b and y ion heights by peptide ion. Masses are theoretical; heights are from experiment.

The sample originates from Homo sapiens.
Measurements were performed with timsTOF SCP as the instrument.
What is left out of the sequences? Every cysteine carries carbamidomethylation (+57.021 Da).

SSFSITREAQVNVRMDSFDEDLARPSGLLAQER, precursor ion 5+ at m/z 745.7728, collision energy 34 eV
252.1323	58	y4 2+
304.1616	56	y2
322.1397	23	b3
390.2060	46	b7 2+
409.1718	100	b4
432.2201	73	y3
454.7272	38	b8 2+
503.2572	54	y4
554.2751	49	b10 2+
563.8200	38	y10 2+
599.3386	74	y11 2+
603.8093	35	b11 2+
616.3413	84	y5
655.8806	82	y12 2+
713.3940	69	y13 2+
777.9153	58	y14 2+
779.4046	19	b7
786.4468	49	y7
835.4288	65	y15 2+
908.9630	41	y16 2+
911.4492	91	b16 2+
952.4791	27	y17 2+
954.9653	52	b17 2+
970.5316	48	y9
979.4843	64	b9
1197.6698	39	y11

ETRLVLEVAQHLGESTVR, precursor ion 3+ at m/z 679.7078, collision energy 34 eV
274.1874	21	y2
375.2350	23	y3
387.1987	15	b3
421.2425	9	b7 2+
449.7407	78	y8 2+
462.2671	18	y4
470.7767	48	b8 2+
500.2827	27	b4
506.2953	36	b9 2+
513.7700	26	y9 2+
549.2885	36	y10 2+
591.3097	15	y5
598.8228	32	y11 2+
599.3511	30	b5
638.8541	45	b11 2+
648.3311	100	y6
695.3961	29	b12 2+
712.4352	31	b6
719.8860	38	y13 2+
723.9068	45	b13 2+
761.4152	40	y7
788.4281	21	b14 2+
831.9441	28	b15 2+
841.4778	88	b7
882.4680	19	b16 2+
898.4741	27	y8
940.5462	4	b8
1011.5833	16	b9
1026.5327	17	y9
1097.5698	9	y10
1139.6418	22	b10
1196.6382	5	y11

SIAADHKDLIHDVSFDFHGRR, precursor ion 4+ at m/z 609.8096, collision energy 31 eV
201.1234	58	b2
263.1539	67	y4 2+
272.1605	80	b3
336.6881	88	y5 2+
343.1976	46	b4
388.2415	61	y3
394.2015	70	y6 2+
458.2245	73	b5
467.7357	49	y7 2+
511.2518	23	y8 2+
525.3004	8	y4
560.7859	68	y9 2+
595.2834	61	b6
601.3198	50	b11 2+
618.2994	100	y10 2+
658.8333	41	b12 2+
672.3688	39	y5
686.8289	60	y11 2+
723.3784	51	b7
743.3709	58	y12 2+
799.9130	31	y13 2+
838.4053	8	b8
857.4265	39	y14 2+
882.9312	65	b16 2+
921.4739	44	y15 2+
951.4894	22	b9
1021.4962	40	y8
1064.5735	22	b10
1120.5647	47	y9
1235.5916	31	y10

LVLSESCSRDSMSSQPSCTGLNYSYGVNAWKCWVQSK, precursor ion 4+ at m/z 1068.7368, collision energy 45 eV
213.1598	81	b2
326.2438	48	b3
362.2034	90	y3
461.2718	100	y4
516.7607	74	b9 2+
542.3184	23	b5
596.8002	74	y9 2+
726.8265	86	b13 2+
731.8666	61	y12 2+
770.3425	55	b14 2+
789.3811	45	b7
807.3818	69	y6
834.3718	99	b15 2+
935.4767	33	y7
1131.0441	65	y19 2+
1192.5931	35	y9

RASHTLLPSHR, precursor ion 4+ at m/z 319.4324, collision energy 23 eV
312.1779	47	y2
315.1775	100	b3
333.6877	86	b6 2+
399.2099	77	y3
452.2365	27	b4
496.2627	71	y4
553.2841	72	b5
666.3682	26	b6

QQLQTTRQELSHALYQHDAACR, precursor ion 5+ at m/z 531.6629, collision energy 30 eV
365.1585	51	y6 2+
406.1867	51	y3
429.1878	17	y7 2+
477.2238	100	y4
510.7194	52	y8 2+
557.2860	64	b9 2+
592.2508	46	y5
602.7800	49	y10 2+
671.3095	50	y11 2+
714.8255	38	y12 2+
729.3097	39	y6
857.3683	39	y7
1020.4316	8	y8
1133.5156	30	y9

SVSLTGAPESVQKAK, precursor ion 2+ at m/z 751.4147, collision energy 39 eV
274.1397	100	b3
346.2449	91	y3
387.2238	100	b4
474.3035	78	y4
488.2715	52	b5
545.2930	13	b6
573.3719	19	y5
616.3301	22	b7
789.4465	51	y7
886.4993	38	y8
1014.5579	83	y10
1115.6055	51	y11

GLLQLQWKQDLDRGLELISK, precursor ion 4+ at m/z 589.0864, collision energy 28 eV
234.1448	61	y2
380.2342	48	y7 2+
458.2847	100	y8 2+
460.3130	60	y4
525.3395	89	b5
572.3402	65	y10 2+
693.8830	26	y12 2+
757.9305	53	y13 2+
971.5414	67	y16 2+
1210.6578	12	b10

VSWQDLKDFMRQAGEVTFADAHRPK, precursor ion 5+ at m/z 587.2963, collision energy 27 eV
397.7170	100	y7 2+
400.2667	35	y3
471.2512	68	y8 2+
521.7751	42	y9 2+
537.3256	41	y4
571.3093	42	y10 2+
608.3627	70	y5
723.3896	44	y6
794.4268	21	y7
803.3958	47	b13 2+
941.4952	47	y8

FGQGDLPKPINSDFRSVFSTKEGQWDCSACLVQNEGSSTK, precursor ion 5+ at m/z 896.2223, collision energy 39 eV
205.0972	67	b2
248.1605	43	y2
333.1557	40	b3
335.1925	60	y3
422.2216	62	b8 2+
422.2245	17	y4
425.6987	17	y8 2+
475.2329	51	y9 2+
479.2460	100	y5
505.2041	63	b5
531.7749	44	y10 2+
584.3115	29	b11 2+
608.2886	83	y6
611.7902	47	y11 2+
618.2882	42	b6
647.3088	17	y12 2+
722.3315	44	y7
850.3901	41	y8
949.4585	40	y9
1062.5426	46	y10
1222.5732	19	y11

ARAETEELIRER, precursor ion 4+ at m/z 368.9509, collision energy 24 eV
228.1455	32	b2
287.1770	98	y4 2+
299.1826	50	b3
304.1616	67	y2
343.7190	100	y5 2+
408.2403	97	y6 2+
428.2252	73	b4
472.7616	80	y7 2+
529.2729	44	b5